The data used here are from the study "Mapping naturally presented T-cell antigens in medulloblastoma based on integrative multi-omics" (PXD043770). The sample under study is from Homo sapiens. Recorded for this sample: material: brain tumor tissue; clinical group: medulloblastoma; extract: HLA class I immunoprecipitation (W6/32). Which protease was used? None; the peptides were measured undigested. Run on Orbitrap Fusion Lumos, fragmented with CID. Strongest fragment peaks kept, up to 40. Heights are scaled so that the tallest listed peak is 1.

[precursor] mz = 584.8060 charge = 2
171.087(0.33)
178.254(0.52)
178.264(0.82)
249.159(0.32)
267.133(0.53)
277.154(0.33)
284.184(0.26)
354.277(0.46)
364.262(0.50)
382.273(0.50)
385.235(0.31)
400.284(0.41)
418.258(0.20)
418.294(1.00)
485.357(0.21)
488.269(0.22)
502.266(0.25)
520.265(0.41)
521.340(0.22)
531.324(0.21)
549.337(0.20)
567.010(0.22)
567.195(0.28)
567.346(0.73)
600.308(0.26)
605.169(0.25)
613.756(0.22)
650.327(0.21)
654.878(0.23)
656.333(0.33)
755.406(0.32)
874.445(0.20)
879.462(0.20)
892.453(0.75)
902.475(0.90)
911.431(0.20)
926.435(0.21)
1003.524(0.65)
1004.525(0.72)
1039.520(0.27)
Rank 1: LYELHVFTF
Conf.: firm
PTMs: none
Elemental formula: C59H81N11O14
Monoisotopic mass: 1167.5964 Da
Matched intensity: 36%
Protein match: RNA polymerase II subunit A C-terminal domain phosphatase (CTDP1, Q9Y5B0)
Species: Homo sapiens
Neutral mass: 1167.597 Da
Peak assignments: y2 267.133, y5 650.327, y7 892.453, b2 277.154, b5 656.333, b6 755.406, b7 902.475, b8 1003.524, b8++ 502.266, y7-H2O 874.445, a2 249.159, b8 isotope 1004.525